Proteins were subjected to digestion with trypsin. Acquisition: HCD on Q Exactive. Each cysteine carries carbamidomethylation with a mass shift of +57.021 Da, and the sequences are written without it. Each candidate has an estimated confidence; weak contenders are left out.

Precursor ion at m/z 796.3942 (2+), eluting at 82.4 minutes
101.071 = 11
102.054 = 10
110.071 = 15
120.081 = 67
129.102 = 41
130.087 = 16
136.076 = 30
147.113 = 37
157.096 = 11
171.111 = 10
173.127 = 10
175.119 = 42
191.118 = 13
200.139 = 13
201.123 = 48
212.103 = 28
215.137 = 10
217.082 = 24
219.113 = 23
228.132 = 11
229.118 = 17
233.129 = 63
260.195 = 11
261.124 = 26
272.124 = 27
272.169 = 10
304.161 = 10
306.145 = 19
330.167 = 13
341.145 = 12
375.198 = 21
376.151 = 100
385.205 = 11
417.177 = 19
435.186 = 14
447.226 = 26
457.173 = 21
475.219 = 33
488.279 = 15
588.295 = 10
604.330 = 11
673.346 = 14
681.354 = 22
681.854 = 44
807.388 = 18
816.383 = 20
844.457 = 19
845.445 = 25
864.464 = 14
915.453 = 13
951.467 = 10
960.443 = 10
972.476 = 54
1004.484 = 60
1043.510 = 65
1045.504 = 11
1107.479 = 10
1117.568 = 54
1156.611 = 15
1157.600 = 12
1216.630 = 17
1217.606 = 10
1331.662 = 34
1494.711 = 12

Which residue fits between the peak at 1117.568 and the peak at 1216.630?
Gap: 99.062 | Match: valine (V) | Residue mass: 99.068

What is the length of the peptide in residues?
The peptide is 13 residues long.

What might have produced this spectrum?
{"PYDVLCNEIIAER": 0.99}

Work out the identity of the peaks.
[(376.15, "b3"), (233.13, "a2"), (1004.48, "y8"), (1117.57, "y9"), (175.12, "y1"), (1331.66, "y11"), (475.22, "b4"), (136.08, "immonium Y"), (261.12, "b2"), (447.23, "a4"), (375.20, "y3"), (844.46, "y7"), (1216.63, "y10"), (488.28, "y4"), (1494.71, "y12"), (1217.61, "b10"), (304.16, "y2"), (588.30, "b5"), (102.05, "immonium E")]